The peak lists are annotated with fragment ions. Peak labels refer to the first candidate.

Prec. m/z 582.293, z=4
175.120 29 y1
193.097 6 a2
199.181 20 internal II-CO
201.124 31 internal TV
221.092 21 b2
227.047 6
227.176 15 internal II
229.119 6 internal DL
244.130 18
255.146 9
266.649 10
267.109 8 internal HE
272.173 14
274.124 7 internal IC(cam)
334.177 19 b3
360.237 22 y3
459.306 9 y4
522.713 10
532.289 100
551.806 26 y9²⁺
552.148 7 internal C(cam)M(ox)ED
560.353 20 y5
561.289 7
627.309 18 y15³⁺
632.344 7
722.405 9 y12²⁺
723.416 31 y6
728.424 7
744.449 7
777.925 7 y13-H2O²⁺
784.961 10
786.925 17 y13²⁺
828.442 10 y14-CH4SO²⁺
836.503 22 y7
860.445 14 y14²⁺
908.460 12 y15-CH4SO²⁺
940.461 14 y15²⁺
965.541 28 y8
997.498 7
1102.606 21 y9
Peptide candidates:
1. YGIIC(cam)M(ox)EDLIHEIYTVGKR: very strong, 99%
Modified residues: carbamidomethylation on C5 and oxidation on M6
Elemental formula: C103H164N26O31S2
Matched intensity: 68%
Bond coverage: 14 of 18
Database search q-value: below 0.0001
Protein: Large ribosomal subunit protein uL30 (RPL7, P18124)
Neutral mass: 2325.143 Da

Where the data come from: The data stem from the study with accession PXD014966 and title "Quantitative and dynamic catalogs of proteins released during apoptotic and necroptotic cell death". The biological material was derived from Homo sapiens. Recorded for this sample: time: 7 h; method: label-free. Protein digestion was performed with trypsin. Ions fragmented via HCD.